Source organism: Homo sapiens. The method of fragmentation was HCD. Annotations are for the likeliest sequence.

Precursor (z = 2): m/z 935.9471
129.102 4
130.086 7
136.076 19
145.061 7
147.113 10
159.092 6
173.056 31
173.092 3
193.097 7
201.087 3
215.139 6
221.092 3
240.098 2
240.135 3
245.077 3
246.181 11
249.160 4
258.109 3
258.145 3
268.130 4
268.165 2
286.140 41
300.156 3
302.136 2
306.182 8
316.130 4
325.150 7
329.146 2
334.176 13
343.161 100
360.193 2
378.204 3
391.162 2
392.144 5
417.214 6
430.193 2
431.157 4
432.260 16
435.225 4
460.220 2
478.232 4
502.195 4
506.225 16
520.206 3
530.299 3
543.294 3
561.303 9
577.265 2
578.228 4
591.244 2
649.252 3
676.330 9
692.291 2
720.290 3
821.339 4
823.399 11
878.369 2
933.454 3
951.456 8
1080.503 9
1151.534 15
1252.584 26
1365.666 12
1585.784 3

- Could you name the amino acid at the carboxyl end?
  K = lysine.

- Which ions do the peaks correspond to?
  343.161 b3, 286.140 b2, 173.056 b1, 1252.584 y10, 136.076 immonium Y, 506.225 b4, 432.260 y3, 1151.534 y9, 334.176 int(LGY), 1365.666 y11, 246.181 y2, 823.399 y6, 147.113 y1, 676.330 y5, 1080.503 y8, 561.303 y4, 951.456 y7, 193.097 int(GY-CO), 145.061 a1, 130.086 y1-NH3, 325.150 b3-H2O, 159.092 immonium W, 215.139 int(LT), 392.144 int(FDE), 316.130 int(EW), 435.225 int(GYLT), 478.232 a4, 268.130 b2-H2O, 431.157 int(DEW), 129.102 y1-H2O, 578.228 int(FDEW), 520.206 int(EQFD), 258.145 a2, 221.092 int(GY), 258.109 int(EQ), 543.294 y4-H2O, 933.454 y7-H2O, 173.092 int(TA), 245.077 int(DE), 378.204 int(YLT), 201.087 int(AE), 240.098 int(EQ-H2O), 391.162 int(QFD), 329.146 int(AEQ), 302.136 int(TAE), 360.193 int(YLT-H2O), 430.193 int(TAEQ)

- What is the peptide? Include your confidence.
  [+43.0058]-ELGYLTAEQFDEWVK - 99%

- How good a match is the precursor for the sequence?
  By calculation the m/z is 935.9465, which means an error of +0.6 ppm.